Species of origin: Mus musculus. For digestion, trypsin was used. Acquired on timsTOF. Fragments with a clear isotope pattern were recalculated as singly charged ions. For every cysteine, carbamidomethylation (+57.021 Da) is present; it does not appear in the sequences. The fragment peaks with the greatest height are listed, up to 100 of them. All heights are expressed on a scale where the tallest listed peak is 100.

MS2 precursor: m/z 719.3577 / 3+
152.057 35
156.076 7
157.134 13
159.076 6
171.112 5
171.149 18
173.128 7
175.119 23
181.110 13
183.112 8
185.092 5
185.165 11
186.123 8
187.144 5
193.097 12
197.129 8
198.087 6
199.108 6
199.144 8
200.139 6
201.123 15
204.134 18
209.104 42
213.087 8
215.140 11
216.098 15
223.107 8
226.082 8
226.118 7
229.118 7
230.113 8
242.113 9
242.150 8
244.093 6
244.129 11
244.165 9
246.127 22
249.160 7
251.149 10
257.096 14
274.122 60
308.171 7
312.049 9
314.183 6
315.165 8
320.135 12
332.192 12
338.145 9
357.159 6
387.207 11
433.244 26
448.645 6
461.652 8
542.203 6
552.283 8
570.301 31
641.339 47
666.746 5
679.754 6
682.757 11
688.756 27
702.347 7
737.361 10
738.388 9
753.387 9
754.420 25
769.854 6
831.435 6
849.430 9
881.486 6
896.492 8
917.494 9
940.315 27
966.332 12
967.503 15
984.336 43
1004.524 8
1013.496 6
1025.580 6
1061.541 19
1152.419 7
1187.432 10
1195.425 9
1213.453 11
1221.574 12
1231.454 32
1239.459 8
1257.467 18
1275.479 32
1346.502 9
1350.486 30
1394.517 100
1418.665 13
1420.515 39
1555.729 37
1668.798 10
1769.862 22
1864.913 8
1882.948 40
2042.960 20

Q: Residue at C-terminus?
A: It is lysine (K).

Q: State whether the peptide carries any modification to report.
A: Negative.

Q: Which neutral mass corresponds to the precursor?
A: Using (m/z − 1.00728) × 3, the mass is 2155.051 Da.

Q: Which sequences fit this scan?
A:
1. LCLTLHNNEGSYLAHTQGK: 0.99

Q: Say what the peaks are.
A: [(204.134, "y2"), (332.192, "y3"), (433.244, "y4"), (570.301, "y5"), (641.339, "y6"), (754.420, "y7"), (917.494, "y8"), (1004.524, "y9"), (1061.541, "y10"), (1418.665, "y13"), (1555.729, "y14"), (1668.798, "y15"), (1769.862, "y16"), (1882.948, "y17"), (2042.960, "y18"), (274.122, "b2"), (387.207, "b3"), (738.388, "b6"), (186.123, "y2-H2O"), (314.183, "y3-H2O"), (315.165, "y3-NH3"), (552.283, "y5-H2O"), (769.854, "y14-NH3^2+"), (1864.913, "y17-H2O"), (1013.496, "y18-NH3^2+"), (1221.574, "b11-H2O"), (246.127, "a2")]